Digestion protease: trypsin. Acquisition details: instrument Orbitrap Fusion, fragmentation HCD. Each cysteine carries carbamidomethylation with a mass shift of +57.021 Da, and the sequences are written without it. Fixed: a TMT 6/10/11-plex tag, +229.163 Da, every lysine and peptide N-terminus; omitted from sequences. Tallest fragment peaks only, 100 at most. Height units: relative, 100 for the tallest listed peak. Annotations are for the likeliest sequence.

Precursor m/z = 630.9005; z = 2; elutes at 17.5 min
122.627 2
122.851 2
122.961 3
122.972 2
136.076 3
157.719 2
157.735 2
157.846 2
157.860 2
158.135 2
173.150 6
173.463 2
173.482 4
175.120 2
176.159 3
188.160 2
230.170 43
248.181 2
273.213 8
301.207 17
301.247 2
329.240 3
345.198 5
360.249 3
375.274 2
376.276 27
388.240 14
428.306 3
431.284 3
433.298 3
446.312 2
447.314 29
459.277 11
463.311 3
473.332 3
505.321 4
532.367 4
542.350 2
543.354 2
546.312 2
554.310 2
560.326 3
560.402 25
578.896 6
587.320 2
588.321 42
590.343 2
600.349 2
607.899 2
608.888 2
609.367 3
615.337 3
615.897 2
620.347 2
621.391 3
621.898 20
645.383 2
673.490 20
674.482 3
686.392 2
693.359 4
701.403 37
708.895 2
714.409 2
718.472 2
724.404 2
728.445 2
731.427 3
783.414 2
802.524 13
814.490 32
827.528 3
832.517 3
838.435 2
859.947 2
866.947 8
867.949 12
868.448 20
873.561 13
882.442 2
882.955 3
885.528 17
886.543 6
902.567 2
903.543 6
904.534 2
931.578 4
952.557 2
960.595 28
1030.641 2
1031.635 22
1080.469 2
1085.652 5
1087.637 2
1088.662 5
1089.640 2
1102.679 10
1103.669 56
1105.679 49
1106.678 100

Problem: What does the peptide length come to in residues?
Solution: The peptide has 8 residues.

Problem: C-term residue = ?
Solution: Lysine, i.e. K.

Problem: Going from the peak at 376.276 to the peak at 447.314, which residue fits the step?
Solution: Spacing 71.038 -> alanine (A), residue mass 71.037.

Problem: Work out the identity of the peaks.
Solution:
- y1+, 376.276
- y2+, 447.314
- y3+, 560.402
- y4+, 673.490
- y5+, 802.524
- y6+, 873.561
- y7+, 960.595
- b1+, 301.207
- b2+, 388.240
- b3+, 459.277
- b4+, 588.321
- b5+, 701.403
- b6+, 814.490
- b7+, 885.528
- a1+, 273.213
- a2+, 360.249
- a3+, 431.284
- a4+, 560.326
- precursor-H2O++, 621.898
- intact tag, 230.170

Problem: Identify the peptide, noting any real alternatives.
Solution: ASAEIIAK - firm

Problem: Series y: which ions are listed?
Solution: y1, y2, y3, y4, y5, y6 and y7.